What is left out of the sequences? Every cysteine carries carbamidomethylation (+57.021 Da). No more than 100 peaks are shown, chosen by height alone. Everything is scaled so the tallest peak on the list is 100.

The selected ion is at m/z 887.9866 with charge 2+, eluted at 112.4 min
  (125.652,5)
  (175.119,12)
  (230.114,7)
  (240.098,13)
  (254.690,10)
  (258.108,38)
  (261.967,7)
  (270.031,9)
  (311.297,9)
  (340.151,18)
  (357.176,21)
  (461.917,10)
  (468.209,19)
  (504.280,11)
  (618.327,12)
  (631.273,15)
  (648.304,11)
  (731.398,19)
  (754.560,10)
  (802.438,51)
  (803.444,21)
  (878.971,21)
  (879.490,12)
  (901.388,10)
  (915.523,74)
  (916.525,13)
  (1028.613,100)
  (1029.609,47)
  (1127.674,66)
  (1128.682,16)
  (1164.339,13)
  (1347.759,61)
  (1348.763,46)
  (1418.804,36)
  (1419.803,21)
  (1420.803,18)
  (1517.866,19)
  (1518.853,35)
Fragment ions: 175.119 y1, 230.114 a2, 240.098 b2-H2O, 258.108 b2, 340.151 b3-NH3, 357.176 b3, 468.209 b5-NH3, 504.280 y4, 618.327 y5, 631.273 b6-NH3, 648.304 b6, 731.398 y6, 802.438 y7, 803.444 y7 isotope, 878.971 prec-H2O^2, 915.523 y8, 916.525 y8 isotope, 1028.613 y9, 1029.609 y9 isotope, 1127.674 y10, 1128.682 y10 isotope, 1347.759 y12, 1348.763 y12 isotope, 1418.804 y13, 1419.803 y13 isotope, 1420.803 y13 2nd isotope, 1517.866 y14
Possible peptides:
1) QEVAGYVLIALNTVER (99%)
Mass error: -2.2 ppm
Order not shown by the fragments: Q1-E2, G5-Y6, T13-E15

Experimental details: The sample analysed here came from Homo sapiens. Experimental condition: material: cells; extract: EGFR immunoprecipitate; method: AP-MS, Q Exactive. Fragmentation | HCD.